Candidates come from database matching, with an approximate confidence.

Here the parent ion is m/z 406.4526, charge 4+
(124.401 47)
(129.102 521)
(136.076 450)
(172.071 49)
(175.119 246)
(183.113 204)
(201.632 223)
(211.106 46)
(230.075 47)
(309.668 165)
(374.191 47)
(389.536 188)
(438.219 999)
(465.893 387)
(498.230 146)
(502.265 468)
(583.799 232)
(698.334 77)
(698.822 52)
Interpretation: LNGGDYKGAESEARR
How sure: very strong, 99%
Also possible: none found
PTMs: none
Chemical formula: C66H107N23O25
Monoisotopic mass: 1621.7808 Da
Bond coverage: 8 of 14
Protein: Tetratricopeptide repeat family protein (CCNA_00637, A0A0H3C7F7)
Residues: 404-418
Taxon: Caulobacter vibrioides
Fragment annotation:
m/z 438.219: y_8^2
m/z 502.265: y_9^2
m/z 136.076: imm Y
m/z 465.893: y_13^3
m/z 175.119: y_1
m/z 583.799: y_10^2
m/z 201.632: y_3^2
m/z 389.536: y_10^3
m/z 309.668: y_5^2
m/z 698.334: y_13^2
m/z 172.071: int NG
m/z 230.075: int GGD
m/z 374.191: y_6^2
m/z 211.106: b_2-NH3

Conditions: This sample is of Caulobacter vibrioides origin. Conditions of this sample: strain: NA1000 derivative; material: cells; extract: anti-FLAG co-immunoprecipitation after formaldehyde crosslinking. Digest: trypsin. MS instrument: Q Exactive Plus | fragmentation: HCD.